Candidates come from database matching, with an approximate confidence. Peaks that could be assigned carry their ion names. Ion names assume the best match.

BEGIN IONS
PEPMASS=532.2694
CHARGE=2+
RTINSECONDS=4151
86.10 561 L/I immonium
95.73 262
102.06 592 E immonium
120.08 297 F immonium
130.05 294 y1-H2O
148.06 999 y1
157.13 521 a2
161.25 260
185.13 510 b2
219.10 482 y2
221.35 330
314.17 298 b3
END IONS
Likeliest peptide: AIELFAAEAE
Estimated confidence: 0.90
Formula: C48H74N10O17
Monoisotopic mass: 1062.5233 Da
Precursor mass error: +0.9 ppm
Explained intensity: 84%
Bonds covered: 4 of 9
Protein: Large ribosomal subunit protein uL23 (rplW, Q04MN4)
Position in protein: 89-98
Organism: Streptococcus pneumoniae

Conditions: The study covers Streptococcus pneumoniae TIGR4 and Streptococcus pneumoniae D39. Filtered lysates separated on Superdex 75 SEC; fractions 4-5 concentrated (10 kDa cutoff), run on 12% SDS-PAGE, Coomassie-stained bands excised and trypsin-digested; LC-MS/MS on Q Exactive HF. Sample conditions: strain: D39; genotype: wild type; material: cell lysate; extract: size-exclusion fractions 4-5, >10 kDa, SDS-PAGE band. Peptides were generated by digestion with trypsin. Measured on Q Exactive HF.